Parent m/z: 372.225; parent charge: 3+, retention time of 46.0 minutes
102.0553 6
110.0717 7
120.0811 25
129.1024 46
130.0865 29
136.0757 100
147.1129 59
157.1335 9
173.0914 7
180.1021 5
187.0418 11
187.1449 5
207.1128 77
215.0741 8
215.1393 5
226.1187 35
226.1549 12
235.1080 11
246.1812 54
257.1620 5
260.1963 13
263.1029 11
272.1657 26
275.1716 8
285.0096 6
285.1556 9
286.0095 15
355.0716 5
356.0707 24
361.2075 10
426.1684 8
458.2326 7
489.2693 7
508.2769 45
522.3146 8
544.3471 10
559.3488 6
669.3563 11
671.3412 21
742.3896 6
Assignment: AERTLGNILK
P(correct): 0.99
Intensity explained: 26%
Bonds covered: 6 of 9
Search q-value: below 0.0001
Observed mass: 1113.653 Da
Residues the ladder does not order: E2-T4, G6-N7
Matched peaks:
102.0553 6 imm E
110.0717 7 unassigned
120.0811 25 unassigned
129.1024 46 y1-H2O
130.0865 29 y1-NH3
136.0757 100 unassigned
147.1129 59 y1
157.1335 9 unassigned
173.0914 7 a2
180.1021 5 unassigned
187.0418 11 unassigned
187.1449 5 y3²⁺
207.1128 77 unassigned
215.0741 8 unassigned
215.1393 5 unassigned
226.1187 35 unassigned
226.1549 12 unassigned
235.1080 11 unassigned
246.1812 54 unassigned
257.1620 5 unassigned
260.1963 13 y2
263.1029 11 unassigned
272.1657 26 unassigned
275.1716 8 unassigned
285.0096 6 unassigned
285.1556 9 unassigned
286.0095 15 unassigned
355.0716 5 unassigned
356.0707 24 unassigned
361.2075 10 unassigned
426.1684 8 unassigned
458.2326 7 b4
489.2693 7 unassigned
508.2769 45 unassigned
522.3146 8 y9²⁺
544.3471 10 y5
559.3488 6 unassigned
669.3563 11 unassigned
671.3412 21 unassigned
742.3896 6 b7

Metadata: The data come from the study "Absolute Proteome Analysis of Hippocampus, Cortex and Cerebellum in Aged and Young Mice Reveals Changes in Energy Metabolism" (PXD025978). Sample species: Mus musculus. The sample: strain: C57BL/10J; extract: SDS lysate, MED FASP LysC and trypsin digest. Cleavage enzyme: trypsin. Note that the data were acquired on Q Exactive HF with HCD fragmentation.